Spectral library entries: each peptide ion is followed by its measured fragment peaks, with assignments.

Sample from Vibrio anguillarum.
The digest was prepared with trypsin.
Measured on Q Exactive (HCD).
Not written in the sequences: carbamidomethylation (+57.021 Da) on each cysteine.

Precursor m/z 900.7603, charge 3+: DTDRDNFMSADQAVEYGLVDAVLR
186.087 : 184
187.071 : 125
200.103 : 86 = int. QA
201.123 : 78 = int. VE-CO
213.087 : 116
229.118 : 139 = int. VE
244.093 : 355 = int. DQ
244.166 : 154
249.160 : 118
251.150 : 100
265.118 : 79
271.177 : 119 = y2-NH3
274.103 : 228 = int. SAD
275.103 : 82
286.139 : 86 = int. VDA
288.203 : 195 = y2
297.120 : 719
298.103 : 88
315.130 : 602
343.137 : 96
365.181 : 81
382.209 : 159
387.272 : 108 = y3
402.162 : 133 = int. SADQ
410.203 : 171
428.215 : 103
458.309 : 739 = y4
460.241 : 89
479.268 : 86
532.709 : 89 = b9-H2O^2
533.205 : 136 = b9-NH3^2
541.715 : 79 = b9^2
573.336 : 473 = y5
634.747 : 125 = b11^2
672.404 : 471 = y6
698.776 : 92 = b12^2
717.280 : 155 = b6
725.290 : 89 = b13-H2O^2
725.788 : 124 = b13-NH3^2
734.295 : 450 = b13^2
775.415 : 110
785.489 : 242 = y7
836.354 : 77 = a7
842.510 : 999 = y8
846.451 : 77
864.349 : 319 = b7
888.498 : 76
957.528 : 148
959.537 : 77
967.392 : 108 = a8
995.390 : 439 = b8
1005.574 : 771 = y9
1082.423 : 139 = b9
1104.594 : 82
1116.610 : 81 = y10-H2O
1134.617 : 666 = y10
1153.461 : 144 = b10
1233.685 : 295 = y11
1268.486 : 259 = b11
1304.721 : 120 = y12
1316.677 : 269
1387.717 : 136
1396.547 : 88 = b12
1467.579 : 137 = b13
Assignment confidence: 99%

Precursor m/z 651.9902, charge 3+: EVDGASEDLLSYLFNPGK
136.076 : 999 = imm. Y
143.118 : 205
147.113 : 214 = y1
157.134 : 68
159.092 : 105
169.134 : 61
171.113 : 90
173.056 : 74 = int. DG
173.129 : 113
175.119 : 220
177.102 : 54
182.081 : 93
183.113 : 264
183.150 : 60
185.165 : 313
187.144 : 90
199.072 : 69 = int. SE-H2O
199.181 : 73 = int. LL-CO
201.123 : 353 = a2
204.135 : 227 = y2
209.092 : 69
211.108 : 208 = b2-H2O
212.103 : 59 = int. NP
213.087 : 57
213.160 : 111
217.082 : 113 = int. SE
223.108 : 232 = int. SY-CO
225.125 : 59
227.175 : 66 = int. LL
228.135 : 101
229.118 : 87 = b2
230.114 : 187
231.098 : 73
242.151 : 102
243.135 : 55
244.129 : 176
251.102 : 97 = int. SY
277.155 : 56 = int. YL
279.134 : 401
301.187 : 910 = y3
326.134 : 69 = b3-H2O
327.241 : 56
332.110 : 85 = int. SED
383.157 : 102 = b4-H2O
398.204 : 102 = y4-NH3
415.231 : 236 = y4
472.208 : 70 = b5
541.223 : 62 = b6-H2O
561.305 : 56
562.299 : 73 = y5
673.913 : 77
673.964 : 75
675.382 : 80 = y6
716.389 : 62
744.705 : 54
783.367 : 63
800.371 : 59
803.304 : 105 = b8
925.482 : 106 = y8
1014.522 : 65
1119.494 : 71
1796.656 : 76
1825.882 : 72
1942.320 : 69
Assignment confidence: 99%

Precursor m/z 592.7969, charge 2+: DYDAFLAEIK
84.045 : 31 = imm. E-H2O
84.081 : 72 = imm. K-NH3
85.040 : 57
86.097 : 243 = imm. L/I
88.040 : 60 = a1
91.055 : 14
102.055 : 31 = imm. E
104.053 : 30
110.072 : 53
120.081 : 185 = imm. F
129.102 : 101 = y1-H2O
130.086 : 67 = y1-NH3
135.068 : 21
136.076 : 318 = imm. Y
143.118 : 15
146.060 : 36
147.113 : 120 = y1
157.134 : 18 = int. LA-CO
159.077 : 26 = int. DA-CO
169.134 : 19
173.129 : 20
175.119 : 17
185.129 : 41 = int. LA
187.071 : 28 = int. DA
188.071 : 33
191.082 : 47
191.118 : 19 = int. AF-CO
201.087 : 42 = int. AE
201.124 : 15
206.081 : 47
215.139 : 15
217.137 : 15
219.113 : 30 = int. AF
226.119 : 22
233.092 : 81
233.165 : 21 = int. FL-CO
234.076 : 21
235.108 : 16
242.186 : 16 = y2-H2O
251.103 : 999 = a2
260.197 : 129 = y2
261.087 : 28 = b2-H2O
261.160 : 34 = int. FL
279.098 : 166 = b2
279.133 : 25
289.119 : 16
314.171 : 73 = int. LAE
332.197 : 48 = int. AFL
334.140 : 68 = int. DAF
371.229 : 47 = y3-H2O
376.113 : 21 = b3-H2O
389.239 : 31 = y3
394.125 : 104 = b3
403.234 : 18 = int. AFLA
447.224 : 30 = int. DAFL
460.277 : 67 = y4
461.239 : 31 = int. FLAE
465.162 : 16 = b4
518.261 : 24
573.361 : 49 = y5
647.304 : 22
720.429 : 41 = y6
791.465 : 33 = y7
906.493 : 53 = y8
Assignment confidence: 99%

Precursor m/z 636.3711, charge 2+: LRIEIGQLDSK
101.071 : 72 = imm. Q
101.108 : 58 = imm. K
102.055 : 55 = imm. E
104.053 : 38
110.072 : 51
120.081 : 466
129.102 : 684 = y1-H2O
130.086 : 276 = y1-NH3
133.061 : 228
136.076 : 44
143.118 : 38 = int. IG-CO
147.113 : 423 = y1
159.113 : 43
171.113 : 65 = int. IG
175.119 : 92
186.087 : 78 = int. GQ
197.128 : 62
198.124 : 40
199.108 : 71
200.140 : 35
201.123 : 45 = int. LD-CO
215.139 : 160 = int. IE-CO
216.134 : 203 = y2-H2O
217.118 : 39 = y2-NH3
225.123 : 90 = int. IE-H2O
228.134 : 93
229.119 : 57 = int. LD
234.145 : 999 = y2
243.134 : 77 = int. IE
253.166 : 183 = b2-NH3
254.150 : 94
262.119 : 94
263.103 : 51
270.193 : 76 = b2
279.134 : 60
280.129 : 117
282.145 : 93
294.181 : 112
299.172 : 42 = int. IGQ
311.171 : 73
329.194 : 50
331.161 : 39 = y3-H2O
339.166 : 134
344.145 : 49
349.172 : 166 = y3
350.229 : 46
394.172 : 42
405.745 : 41 = b7^2
458.239 : 38
460.233 : 38
462.257 : 69 = y4
476.251 : 37
512.320 : 151 = b4
625.404 : 93 = b5
627.367 : 117 = parent-H2O^2
647.337 : 52 = y6
682.424 : 62 = b6
731.386 : 68
782.489 : 41 = a7
810.483 : 197 = b7
895.573 : 78 = a8
923.568 : 47 = b8
1038.595 : 326 = b9
1125.627 : 38 = b10
Assignment confidence: 99%

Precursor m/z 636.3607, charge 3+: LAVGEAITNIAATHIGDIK
136.076 : 46
141.066 : 51
143.118 : 148 = int. AV-CO
147.113 : 240 = y1
157.097 : 141 = int. VG
157.134 : 789 = a2
159.076 : 65 = int. GE-CO
171.113 : 101 = int. AV
185.129 : 999 = b2
185.165 : 58
187.071 : 316 = int. GE
187.144 : 39 = int. IT-CO
197.128 : 46 = int. IT-H2O
200.139 : 92 = int. NI-CO
201.087 : 119 = int. EA
213.087 : 56
213.160 : 77
215.139 : 63 = int. IT
216.098 : 229 = int. TN
228.134 : 84 = int. NI
239.176 : 95
242.187 : 38 = y2-H2O
258.109 : 505 = int. GEA
258.145 : 47
260.197 : 430 = y2
284.197 : 45 = b3
286.140 : 151 = int. VGE
286.177 : 39 = int. AIT
311.171 : 78 = int. ITN-H2O
312.156 : 42
329.182 : 155 = int. ITN
341.146 : 42
343.198 : 80
357.177 : 166 = int. AVGE
371.192 : 88 = int. GEAI
381.190 : 45 = int. AATH
383.193 : 44
400.219 : 64 = int. AITN
423.200 : 63 = int. HIGD
425.241 : 42
432.246 : 125 = y4
438.163 : 41
442.268 : 75 = int. ITNI
456.172 : 102
494.273 : 62
515.283 : 87
524.246 : 45
545.330 : 115 = y5
555.240 : 52
595.284 : 44
626.279 : 89
627.349 : 49 = y12^2
666.320 : 65
682.390 : 94 = y6
687.359 : 41
779.406 : 54
783.438 : 108 = y7
854.473 : 140 = y8
925.510 : 276 = y9
994.494 : 53
1038.591 : 46 = y10
1039.606 : 47
1152.638 : 96 = y11
1253.683 : 122 = y12
Assignment confidence: 99%

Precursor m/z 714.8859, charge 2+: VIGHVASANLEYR
101.072 : 114
102.056 : 78 = imm. E
110.068 : 23
110.072 : 999 = imm. H
110.076 : 30
115.087 : 24
120.081 : 22
122.072 : 83
129.066 : 98
129.102 : 183
130.087 : 28
133.043 : 24
136.076 : 174 = imm. Y
142.123 : 28
147.113 : 92
158.093 : 41 = y1-NH3
159.092 : 23
164.118 : 180
166.061 : 30
167.093 : 465
175.119 : 245 = y1
178.061 : 162
183.113 : 23
185.165 : 255 = a2
186.088 : 72
187.072 : 70
187.144 : 592
192.114 : 76
195.088 : 763
206.093 : 25
209.140 : 228
213.160 : 76 = b2
215.139 : 244
235.119 : 155
237.134 : 169
244.093 : 22
258.110 : 104
284.172 : 31
286.176 : 33
288.204 : 26
290.161 : 26
293.114 : 26
294.156 : 232 = int. GHV
301.131 : 24
305.197 : 26
308.171 : 130 = int. IGH
336.166 : 29
338.183 : 241 = y2
363.214 : 26
365.194 : 26 = int. GHVA
379.245 : 179 = a4
381.225 : 203
407.240 : 241 = b4
478.314 : 63 = a5
506.310 : 74 = b5
694.352 : 35 = y5
844.395 : 36
852.422 : 100 = y7
923.459 : 261 = y8
1022.426 : 22
1022.524 : 165 = y9
1049.686 : 22
1216.608 : 81 = y11
1393.273 : 25
Assignment confidence: 99%